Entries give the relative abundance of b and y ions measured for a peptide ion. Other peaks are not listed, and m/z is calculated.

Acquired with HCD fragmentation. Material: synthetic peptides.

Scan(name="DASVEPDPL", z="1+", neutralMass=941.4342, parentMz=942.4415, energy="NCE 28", peaks=[(229.155, 100.0, "y2"), (274.103, 7.0, "b3"), (344.182, 14.0, "y3"), (373.172, 7.0, "b4"), (441.234, 68.0, "y4"), (502.214, 13.0, "b5"), (570.277, 7.0, "y5"), (714.294, 2.0, "b7")])

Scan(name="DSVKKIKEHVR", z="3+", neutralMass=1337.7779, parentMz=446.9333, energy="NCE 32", peaks=[(175.119, 54.0, "y1"), (203.066, 27.0, "b2"), (206.127, 20.0, "y3^2"), (274.187, 23.0, "y2"), (334.696, 17.0, "y5^2"), (391.238, 17.0, "y6^2"), (400.255, 7.0, "b7^2"), (411.246, 62.0, "y3"), (455.285, 68.0, "y7^2"), (519.333, 100.0, "y8^2"), (540.289, 90.0, "y4"), (558.325, 9.0, "b5"), (568.867, 41.0, "y9^2"), (612.383, 11.0, "y10^2"), (668.384, 68.0, "y5"), (671.409, 7.0, "b6"), (781.468, 66.0, "y6"), (909.563, 28.0, "y7")])

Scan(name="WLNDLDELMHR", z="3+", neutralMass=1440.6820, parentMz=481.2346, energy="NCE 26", peaks=[(156.593, 2.0, "y2^2"), (175.119, 17.0, "y1"), (222.113, 5.0, "y3^2"), (278.655, 11.0, "y4^2"), (300.171, 15.0, "b2"), (312.178, 34.0, "y2"), (400.690, 11.0, "y6^2"), (414.214, 2.0, "b3"), (443.218, 64.0, "y3"), (457.232, 21.0, "y7^2"), (514.745, 31.0, "y8^2"), (529.241, 7.0, "b4"), (556.302, 33.0, "y4"), (571.767, 100.0, "y9^2"), (628.309, 71.0, "y10^2"), (642.325, 3.0, "b5"), (685.345, 24.0, "y5"), (757.352, 4.0, "b6"), (800.372, 44.0, "y6"), (886.394, 3.0, "b7"), (913.456, 14.0, "y7"), (1028.483, 10.0, "y8"), (1142.526, 2.0, "y9")])

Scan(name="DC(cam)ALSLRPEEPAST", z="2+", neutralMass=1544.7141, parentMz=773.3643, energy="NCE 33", peaks=[(120.066, 16.0, "y1"), (207.098, 36.0, "y2"), (276.065, 68.0, "b2"), (278.135, 3.0, "y3"), (347.102, 100.0, "b3"), (375.187, 61.0, "y4"), (408.705, 1.0, "b7^2"), (460.186, 12.0, "b4"), (504.230, 3.0, "y5"), (547.218, 7.0, "b5"), (586.274, 3.0, "b10^2"), (634.801, 3.0, "b11^2"), (670.319, 3.0, "b12^2"), (730.325, 10.0, "y7"), (816.403, 45.0, "b7"), (886.427, 26.0, "y8"), (913.456, 2.0, "b8"), (999.511, 21.0, "y9"), (1042.499, 19.0, "b9"), (1086.543, 65.0, "y10"), (1171.541, 73.0, "b10"), (1199.627, 29.0, "y11"), (1270.664, 18.0, "y12"), (1339.631, 14.0, "b12")])

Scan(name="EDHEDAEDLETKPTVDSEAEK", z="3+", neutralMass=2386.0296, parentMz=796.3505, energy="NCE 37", peaks=[(147.113, 33.0, "y1"), (276.155, 12.0, "y2"), (347.193, 31.0, "y3"), (382.136, 62.0, "b3"), (476.235, 10.0, "y4"), (488.235, 9.0, "y9^2"), (511.178, 21.0, "b4"), (563.267, 42.0, "y5"), (626.205, 28.0, "b5"), (678.294, 30.0, "y6"), (697.242, 36.0, "b6"), (777.362, 17.0, "y7"), (878.410, 23.0, "y8"), (941.312, 59.0, "b8"), (975.463, 100.0, "y9"), (1054.396, 14.0, "b9"), (1103.558, 11.0, "y10"), (1183.439, 10.0, "b10")])

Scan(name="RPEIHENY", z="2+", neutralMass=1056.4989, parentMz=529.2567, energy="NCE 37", peaks=[(182.081, 16.0, "y1"), (254.161, 11.0, "b2"), (296.124, 11.0, "y2"), (317.177, 100.0, "b5^2"), (381.698, 66.0, "b6^2"), (383.204, 49.0, "b3"), (438.720, 40.0, "b7^2"), (496.288, 99.0, "b4"), (562.226, 6.0, "y4"), (633.347, 75.0, "b5"), (762.389, 21.0, "b6"), (876.432, 5.0, "b7")])

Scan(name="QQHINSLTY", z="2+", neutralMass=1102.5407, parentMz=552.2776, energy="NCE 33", peaks=[(182.081, 100.0, "y1"), (257.124, 4.0, "b2"), (283.129, 90.0, "y2"), (311.159, 6.0, "b5^2"), (354.675, 17.0, "b6^2"), (394.183, 27.0, "b3"), (411.217, 2.0, "b7^2"), (461.741, 2.0, "b8^2"), (507.267, 14.0, "b4"), (621.310, 13.0, "b5"), (708.342, 42.0, "b6"), (821.426, 19.0, "b7"), (922.474, 5.0, "b8")])

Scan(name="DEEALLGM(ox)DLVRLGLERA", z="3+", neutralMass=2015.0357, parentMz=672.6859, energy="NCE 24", peaks=[(245.077, 16.0, "b2"), (374.119, 14.0, "b3"), (407.748, 3.0, "y7^2"), (445.157, 21.0, "b4"), (457.283, 2.0, "y8^2"), (488.283, 1.0, "y4"), (513.825, 1.0, "y9^2"), (545.304, 4.0, "y5"), (558.241, 17.0, "b5"), (571.338, 3.0, "y10^2"), (644.856, 6.0, "y11^2"), (671.325, 11.0, "b6"), (673.366, 100.0, "y12^2"), (679.835, 4.0, "b12^2"), (729.909, 59.0, "y13^2"), (786.451, 30.0, "y14^2"), (821.969, 22.0, "y15^2"), (886.490, 15.0, "y16^2")])

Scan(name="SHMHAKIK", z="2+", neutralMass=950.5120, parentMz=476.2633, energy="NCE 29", peaks=[(147.113, 38.0, "y1"), (225.098, 100.0, "b2"), (260.197, 17.0, "y2"), (346.668, 13.0, "b6^2"), (356.139, 27.0, "b3"), (364.218, 2.0, "y6^2"), (388.292, 10.0, "y3"), (403.211, 15.0, "b7^2"), (432.747, 29.0, "y7^2"), (459.329, 15.0, "y4"), (493.198, 10.0, "b4"), (564.235, 19.0, "b5"), (596.388, 36.0, "y5"), (692.330, 23.0, "b6"), (727.428, 70.0, "y6"), (805.414, 15.0, "b7")])

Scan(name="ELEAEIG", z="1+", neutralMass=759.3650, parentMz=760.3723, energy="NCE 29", peaks=[(189.123, 7.0, "y2"), (243.134, 16.0, "b2"), (372.177, 22.0, "b3"), (389.203, 7.0, "y4"), (443.214, 46.0, "b4"), (572.256, 100.0, "b5"), (685.340, 54.0, "b6")])

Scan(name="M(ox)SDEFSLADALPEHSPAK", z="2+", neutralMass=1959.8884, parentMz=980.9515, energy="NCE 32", peaks=[(147.113, 4.0, "y1"), (218.150, 3.0, "y2"), (235.075, 22.0, "b2"), (315.203, 22.0, "y3"), (350.102, 21.0, "b3"), (402.235, 21.0, "y4"), (479.144, 28.0, "b4"), (539.294, 18.0, "y5"), (626.213, 10.0, "b5"), (668.336, 4.0, "y6"), (713.245, 7.0, "b6"), (741.883, 2.0, "y14^2"), (765.389, 100.0, "y7"), (780.338, 2.0, "b14^2"), (806.404, 1.0, "y15^2"), (826.329, 3.0, "b7"), (863.918, 2.0, "y16^2"), (878.473, 21.0, "y8"), (897.366, 3.0, "b8"), (949.510, 29.0, "y9"), (1012.393, 3.0, "b9"), (1064.537, 34.0, "y10"), (1083.430, 4.0, "b10"), (1135.574, 51.0, "y11"), (1196.514, 2.0, "b11"), (1248.658, 22.0, "y12"), (1335.690, 38.0, "y13"), (1482.759, 15.0, "y14"), (1559.668, 1.0, "b14"), (1611.801, 4.0, "y15"), (1726.828, 2.0, "y16")])